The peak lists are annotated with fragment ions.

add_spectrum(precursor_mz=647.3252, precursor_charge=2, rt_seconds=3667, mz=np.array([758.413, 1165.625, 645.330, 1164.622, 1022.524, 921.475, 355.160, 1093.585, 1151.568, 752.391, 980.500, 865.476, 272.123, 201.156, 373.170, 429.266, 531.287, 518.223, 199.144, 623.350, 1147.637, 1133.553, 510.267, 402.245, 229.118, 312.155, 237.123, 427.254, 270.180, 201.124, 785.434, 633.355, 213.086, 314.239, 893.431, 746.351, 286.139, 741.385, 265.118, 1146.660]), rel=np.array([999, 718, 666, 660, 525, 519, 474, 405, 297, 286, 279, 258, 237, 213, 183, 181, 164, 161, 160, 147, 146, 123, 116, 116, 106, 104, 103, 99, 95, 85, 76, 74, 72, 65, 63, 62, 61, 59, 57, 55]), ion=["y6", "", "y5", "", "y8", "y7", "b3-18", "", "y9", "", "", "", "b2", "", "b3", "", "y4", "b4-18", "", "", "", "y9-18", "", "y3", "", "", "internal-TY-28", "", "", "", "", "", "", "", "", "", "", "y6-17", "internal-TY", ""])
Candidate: [+43.0058]-VETYLNENLR
How sure: confident
Modified residues: carbamylation on the N-terminus | Elemental formula: C55H88N16O20 | Monoisotopic mass: 1292.6361 Da | Precursor error: -0.2 ppm | Cleavages seen: 7 of 9 | Precursor neutral mass: 1292.636 Da | Order taken from the database: N8-R10

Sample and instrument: Species: Homo sapiens. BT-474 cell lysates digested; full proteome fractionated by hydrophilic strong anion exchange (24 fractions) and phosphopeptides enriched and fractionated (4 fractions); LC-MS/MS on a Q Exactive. Sample conditions: strain: BT-474; material: cultured breast cancer cells; extract: full proteome, hydrophilic strong anion exchange fractionation; fraction: 13. Proteins were digested with trypsin. Frag. method: HCD.